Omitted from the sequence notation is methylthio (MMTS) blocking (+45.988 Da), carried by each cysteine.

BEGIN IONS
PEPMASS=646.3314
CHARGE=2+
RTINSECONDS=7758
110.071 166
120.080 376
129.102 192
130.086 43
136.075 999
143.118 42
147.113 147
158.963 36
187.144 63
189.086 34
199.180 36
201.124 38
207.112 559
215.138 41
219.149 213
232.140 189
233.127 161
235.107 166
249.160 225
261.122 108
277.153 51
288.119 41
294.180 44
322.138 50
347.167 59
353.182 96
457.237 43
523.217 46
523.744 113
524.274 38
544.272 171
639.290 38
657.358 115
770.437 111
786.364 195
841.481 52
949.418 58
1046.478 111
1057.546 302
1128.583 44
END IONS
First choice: YASEALISYFK 99%
PTMs: none
Matched intensity: 63%
Bonds covered: 10 of 10
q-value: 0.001
From protein: Elongation factor 1-gamma 2 (TEF4, P36008)
Position in protein: 15-25
Fragment matches: 136.075 immonium Y | 207.112 a2 | 120.080 immonium F | 1057.546 y9 | 129.102 y1-H2O | 544.272 y4 | 235.107 b2 | 147.113 y1 | 657.358 y5 | 770.437 y6 | 841.481 y7 | 277.153 y2-NH3 | 322.138 b3 | 294.180 y2 | 1128.583 y10 | 130.086 y1-NH3 | 457.237 y3 | 288.119 int ASE | 201.124 int IS

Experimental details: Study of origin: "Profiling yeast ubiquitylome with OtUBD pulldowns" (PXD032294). Sample source (organism): Saccharomyces cerevisiae. Sample conditions: material: whole cell lysate, affinity pulldown eluate; medium: YPD; time: mid-exponential phase. Digestion enzyme: trypsin. Spectra from Q Exactive.